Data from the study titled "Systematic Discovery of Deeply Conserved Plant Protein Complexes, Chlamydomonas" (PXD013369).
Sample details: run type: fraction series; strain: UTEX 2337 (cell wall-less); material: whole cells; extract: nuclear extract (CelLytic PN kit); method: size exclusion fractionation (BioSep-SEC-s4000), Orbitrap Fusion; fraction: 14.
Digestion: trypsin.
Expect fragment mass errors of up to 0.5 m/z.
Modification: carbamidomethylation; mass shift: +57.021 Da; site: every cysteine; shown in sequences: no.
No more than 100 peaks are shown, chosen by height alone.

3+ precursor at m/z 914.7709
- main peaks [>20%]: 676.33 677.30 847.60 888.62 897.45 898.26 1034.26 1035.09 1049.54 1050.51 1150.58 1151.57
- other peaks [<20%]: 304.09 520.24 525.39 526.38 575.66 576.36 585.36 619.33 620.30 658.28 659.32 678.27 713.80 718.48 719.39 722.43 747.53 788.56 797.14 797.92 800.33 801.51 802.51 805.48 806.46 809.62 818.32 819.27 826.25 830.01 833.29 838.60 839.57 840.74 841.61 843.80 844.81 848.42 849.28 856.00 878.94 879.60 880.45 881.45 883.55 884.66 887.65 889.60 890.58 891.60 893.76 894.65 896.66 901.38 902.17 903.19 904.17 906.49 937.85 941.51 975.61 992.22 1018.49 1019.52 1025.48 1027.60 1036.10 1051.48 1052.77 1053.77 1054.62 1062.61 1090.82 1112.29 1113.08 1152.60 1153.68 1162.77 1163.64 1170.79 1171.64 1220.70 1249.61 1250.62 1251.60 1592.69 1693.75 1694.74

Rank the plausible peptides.
1. ATMVCIPTTSGTGSEVTPFSVVTDER	0.99

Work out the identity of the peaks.
| m/z | ion |
|---|---|
| 520.24 | y4 |
| 525.39 | y9++ |
| 575.66 | y10++ |
| 619.33 | y5 |
| 620.30 | y5 isotope |
| 658.28 | b6-H2O |
| 659.32 | b6-H2O isotope |
| 676.33 | b6 |
| 677.30 | b6 isotope |
| 718.48 | y6 |
| 747.53 | b15++ |
| 797.14 | b16++ |
| 805.48 | y7 |
| 806.46 | y7 isotope |
| 838.60 | b17-H2O++ |
| 847.60 | b17++ |
| 884.66 | y17++ |
| 975.61 | b9 |
| 1025.48 | y20-NH3++ or y20-H2O++ |
| 1034.26 | y20++ |
| 1049.54 | y9 |
| 1053.77 | b21-H2O++ |
| 1090.82 | y21++ |
| 1112.29 | b22++ |
| 1150.58 | y10 |
| 1151.57 | y10 isotope |
| 1170.79 | y22++ |
| 1249.61 | y11 |
| 1250.62 | y11 isotope |
| 1592.69 | b16 |
| 1693.75 | b17 |
| 1694.74 | b17 isotope |

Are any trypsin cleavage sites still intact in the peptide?
The peptide contains none.

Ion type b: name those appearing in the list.
b6, b9, b15, b16, b17 and b22.

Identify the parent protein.
alcohol dehydrogenase (adhE, Q1RS84), residues 664 to 689 (shared; other genes: 3).